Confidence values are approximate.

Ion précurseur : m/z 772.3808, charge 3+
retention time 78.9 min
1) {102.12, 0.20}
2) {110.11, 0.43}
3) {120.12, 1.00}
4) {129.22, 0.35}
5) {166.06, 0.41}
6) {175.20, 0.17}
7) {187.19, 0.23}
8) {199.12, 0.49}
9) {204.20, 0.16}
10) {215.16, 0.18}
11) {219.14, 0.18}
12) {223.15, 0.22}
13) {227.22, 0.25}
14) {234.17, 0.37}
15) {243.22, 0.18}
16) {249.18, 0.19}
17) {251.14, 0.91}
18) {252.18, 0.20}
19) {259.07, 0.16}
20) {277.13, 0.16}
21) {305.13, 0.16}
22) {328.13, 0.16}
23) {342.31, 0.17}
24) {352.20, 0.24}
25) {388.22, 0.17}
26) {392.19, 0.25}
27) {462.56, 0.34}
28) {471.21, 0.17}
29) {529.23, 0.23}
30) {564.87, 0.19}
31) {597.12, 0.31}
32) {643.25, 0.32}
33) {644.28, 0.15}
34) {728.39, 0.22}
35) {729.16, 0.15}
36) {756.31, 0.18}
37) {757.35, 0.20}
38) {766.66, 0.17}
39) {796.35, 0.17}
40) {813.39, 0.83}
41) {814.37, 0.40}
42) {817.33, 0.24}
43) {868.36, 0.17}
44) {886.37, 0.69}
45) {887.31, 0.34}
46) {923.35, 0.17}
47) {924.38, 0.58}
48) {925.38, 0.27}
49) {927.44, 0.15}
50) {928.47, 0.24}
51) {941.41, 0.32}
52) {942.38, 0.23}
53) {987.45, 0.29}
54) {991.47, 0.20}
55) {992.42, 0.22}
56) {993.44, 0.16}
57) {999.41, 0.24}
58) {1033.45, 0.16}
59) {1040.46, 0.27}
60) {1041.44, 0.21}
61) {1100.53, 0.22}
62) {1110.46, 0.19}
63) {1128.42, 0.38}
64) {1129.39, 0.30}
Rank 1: IHTFEEEIEFVQGLNHSTGK (confident, 99%)
Mods: none
Formula: C103H155N27O34
Mass error: -1.0 ppm
Measured neutral mass: 2314.121 Da
Order not shown by the fragments: I1-H2, F4-E6, G19-K20
Labelled peaks: imm. H at 110.11, imm. F at 120.12, y2 at 204.20, a2 at 223.15, b2 at 251.14, y3 at 305.13, b3 at 352.20, y4 at 392.19, a4 or y9^2 at 471.21, y5 at 529.23, b9^2 at 564.87, y6 at 643.25, y6 13C at 644.28, y7 at 756.31, b6 at 757.35, prec-18^3 at 766.66, y8-17 at 796.35, y8 at 813.39, y8 13C at 814.37, b7-18 at 868.36, b7 at 886.37, b7 13C at 887.31, y9-17 at 924.38, y9-17 13C at 925.38, y9 at 941.41, y9 13C at 942.38, b8 at 999.41, y18^2 at 1033.45, y10 at 1040.46, y10 13C at 1041.44, a9 at 1100.53, b9-18 at 1110.46, b9 at 1128.42, b9 13C at 1129.39

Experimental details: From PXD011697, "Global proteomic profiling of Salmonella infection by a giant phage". Sample organism: Salmonella phage SPN3US. Sample conditions: material: cells; medium: M9CA medium with glucose. The sample was digested using trypsin. For these measurements the instrument was Orbitrap Fusion Lumos. Fragment tolerance: 0.5 m/z.